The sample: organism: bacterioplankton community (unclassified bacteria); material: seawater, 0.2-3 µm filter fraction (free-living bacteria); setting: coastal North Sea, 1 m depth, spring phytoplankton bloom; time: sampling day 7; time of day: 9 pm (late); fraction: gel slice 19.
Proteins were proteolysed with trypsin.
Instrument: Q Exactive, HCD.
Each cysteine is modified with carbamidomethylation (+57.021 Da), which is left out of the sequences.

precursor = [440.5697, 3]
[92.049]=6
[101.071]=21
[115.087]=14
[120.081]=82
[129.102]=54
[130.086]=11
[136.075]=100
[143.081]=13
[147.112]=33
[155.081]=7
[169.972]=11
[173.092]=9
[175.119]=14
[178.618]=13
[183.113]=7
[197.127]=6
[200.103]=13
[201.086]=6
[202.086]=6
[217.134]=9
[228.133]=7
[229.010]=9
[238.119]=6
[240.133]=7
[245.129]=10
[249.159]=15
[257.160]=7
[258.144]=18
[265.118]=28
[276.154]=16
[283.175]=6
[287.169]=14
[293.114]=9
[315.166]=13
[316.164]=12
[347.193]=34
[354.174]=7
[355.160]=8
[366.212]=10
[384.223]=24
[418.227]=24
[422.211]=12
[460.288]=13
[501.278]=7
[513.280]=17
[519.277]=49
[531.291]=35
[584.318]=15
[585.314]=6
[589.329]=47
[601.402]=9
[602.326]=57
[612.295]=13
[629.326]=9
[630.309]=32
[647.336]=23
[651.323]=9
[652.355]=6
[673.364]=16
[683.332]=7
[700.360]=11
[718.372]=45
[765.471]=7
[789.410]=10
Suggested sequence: KGTPFAAQTAAEK, probability 0.99
Formula: C58H94N16O19
Mass error: -0.6 ppm
Bond coverage: 10 of 12
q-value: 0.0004
Measured neutral mass: 1318.687 Da
Stretches of unproven order: K1-T3
Labelled peaks:
mz,ion
101.071,imm. Q
115.087,int AA-CO
120.081,imm. F
129.102,y1-H2O
130.086,y1-NH3
143.081,int AA
147.112,y1
155.081,int TA-H2O
173.092,int TA
200.103,int AQ
201.086,int AE
217.134,int PF-CO
245.129,int PF
258.144,y2-H2O
276.154,y2
287.169,b3
315.166,y6-H2O 2+
316.164,int PFA
347.193,y3
366.212,b4-H2O
384.223,b4
418.227,y4
513.280,b5-H2O
519.277,y5
531.291,b5
584.318,b6-H2O
602.326,b6
629.326,y6-H2O
630.309,y6-NH3
647.336,y6
673.364,b7
700.360,y7-H2O
718.372,y7
789.410,y8